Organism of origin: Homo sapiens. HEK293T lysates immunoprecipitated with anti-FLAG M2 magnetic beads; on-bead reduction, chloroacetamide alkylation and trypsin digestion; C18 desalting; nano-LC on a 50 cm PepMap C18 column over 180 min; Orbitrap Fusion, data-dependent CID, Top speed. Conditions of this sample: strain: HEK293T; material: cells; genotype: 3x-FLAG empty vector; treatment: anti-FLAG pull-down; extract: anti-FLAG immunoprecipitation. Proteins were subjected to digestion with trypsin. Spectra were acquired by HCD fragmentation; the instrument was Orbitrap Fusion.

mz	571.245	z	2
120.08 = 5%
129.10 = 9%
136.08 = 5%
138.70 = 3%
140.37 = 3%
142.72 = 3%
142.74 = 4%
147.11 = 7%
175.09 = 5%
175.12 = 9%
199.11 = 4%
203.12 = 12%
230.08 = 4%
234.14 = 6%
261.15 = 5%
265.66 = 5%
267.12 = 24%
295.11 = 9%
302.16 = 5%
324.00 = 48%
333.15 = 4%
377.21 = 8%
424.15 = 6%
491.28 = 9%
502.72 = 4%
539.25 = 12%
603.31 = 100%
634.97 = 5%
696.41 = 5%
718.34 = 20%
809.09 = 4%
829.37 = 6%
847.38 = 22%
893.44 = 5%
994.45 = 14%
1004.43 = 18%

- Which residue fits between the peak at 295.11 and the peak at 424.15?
  The distance between the peaks is 129.04, which fits the residue mass of glutamate (E), 129.04.

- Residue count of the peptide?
  Residues: 9.

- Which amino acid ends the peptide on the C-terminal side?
  Arginine, written R.

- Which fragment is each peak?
  120.08: F immonium | 175.12: y1+ | 267.12: a2+ | 295.11: b2+ | 302.16: y5++ | 377.21: y3+ | 424.15: b3+ | 603.31: y5+ | 718.34: y6+ | 829.37: y7-H2O+ | 847.38: y7+ | 994.45: y8+

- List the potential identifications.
  M[+15.9949]FEDPETTR
How sure: very strong

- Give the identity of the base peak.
  The annotation at m/z 603.31 is y5+, which stands for the last 5 residues (PETTR), charge 1+.

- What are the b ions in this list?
  b2 and b3.